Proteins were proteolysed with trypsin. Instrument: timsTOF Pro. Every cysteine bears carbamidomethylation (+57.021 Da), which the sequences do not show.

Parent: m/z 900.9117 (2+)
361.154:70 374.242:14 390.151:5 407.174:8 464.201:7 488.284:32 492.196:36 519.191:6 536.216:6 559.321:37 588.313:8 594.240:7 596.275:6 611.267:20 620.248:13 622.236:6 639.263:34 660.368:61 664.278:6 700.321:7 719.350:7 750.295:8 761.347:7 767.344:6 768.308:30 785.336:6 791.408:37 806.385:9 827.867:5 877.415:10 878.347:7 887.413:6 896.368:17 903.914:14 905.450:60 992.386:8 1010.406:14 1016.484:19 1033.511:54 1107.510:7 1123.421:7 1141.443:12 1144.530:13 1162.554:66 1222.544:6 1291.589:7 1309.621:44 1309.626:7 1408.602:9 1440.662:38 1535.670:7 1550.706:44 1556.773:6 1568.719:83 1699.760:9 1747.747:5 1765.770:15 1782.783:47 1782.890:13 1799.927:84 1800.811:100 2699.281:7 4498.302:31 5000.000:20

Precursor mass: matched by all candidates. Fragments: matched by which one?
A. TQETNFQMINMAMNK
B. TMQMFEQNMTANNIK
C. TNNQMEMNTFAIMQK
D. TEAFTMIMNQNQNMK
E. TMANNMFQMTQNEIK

Answer: B (TMQMFEQNMTANNIK).

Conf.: near certain, 99%
Fragment annotation: 1800.811 = parent, 1568.719 = y13, 361.154 = b3, 1162.554 = y10, 660.368 = y6, 905.450 = y8, 1033.511 = y9, 1309.621 = y11, 1550.706 = y13-H2O, 1440.662 = y12, 791.408 = y7, 559.321 = y5, 492.196 = b4, 639.263 = b5, 488.284 = y4, 768.308 = b6, 611.267 = a5, 1016.484 = y9-NH3, 896.368 = b7, 1010.406 = b8, 374.242 = y3, 1141.443 = b9, 1699.760 = y14, 407.174 = internal QMF, 750.295 = b6-H2O, 878.347 = b7-H2O, 464.201 = a4, 536.216 = internal QMFE, 622.236 = b5-NH3